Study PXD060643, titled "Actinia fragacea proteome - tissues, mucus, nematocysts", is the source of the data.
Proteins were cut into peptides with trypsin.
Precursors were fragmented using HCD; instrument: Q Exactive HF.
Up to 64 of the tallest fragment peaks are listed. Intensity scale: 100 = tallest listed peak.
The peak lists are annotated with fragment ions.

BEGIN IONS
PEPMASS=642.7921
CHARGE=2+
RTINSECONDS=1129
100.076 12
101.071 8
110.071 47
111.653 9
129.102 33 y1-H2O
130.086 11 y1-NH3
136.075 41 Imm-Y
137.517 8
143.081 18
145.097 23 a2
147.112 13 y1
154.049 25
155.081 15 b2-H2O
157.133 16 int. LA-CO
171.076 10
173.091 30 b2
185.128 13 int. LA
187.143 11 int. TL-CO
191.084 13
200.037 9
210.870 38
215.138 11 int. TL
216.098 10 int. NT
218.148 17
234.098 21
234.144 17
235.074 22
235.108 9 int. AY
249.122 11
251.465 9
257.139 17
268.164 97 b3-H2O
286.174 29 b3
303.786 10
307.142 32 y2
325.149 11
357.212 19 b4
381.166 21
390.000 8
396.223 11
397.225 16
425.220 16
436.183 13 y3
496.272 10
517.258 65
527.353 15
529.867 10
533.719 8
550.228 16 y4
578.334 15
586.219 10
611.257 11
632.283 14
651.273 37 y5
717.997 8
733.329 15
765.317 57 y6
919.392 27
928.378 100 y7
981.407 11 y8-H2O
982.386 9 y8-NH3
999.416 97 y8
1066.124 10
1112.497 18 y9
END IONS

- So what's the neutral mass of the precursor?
  It is 1283.570 Da, since (m/z − 1.00728) × 2 gives that value.

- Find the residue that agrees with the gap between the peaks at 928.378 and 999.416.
  Observed 71.038, residue mass 71.037, matched to alanine (A).

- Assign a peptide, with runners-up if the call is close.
  ATLAYNTNEC[Carbamidomethyl]K (prob. 90%)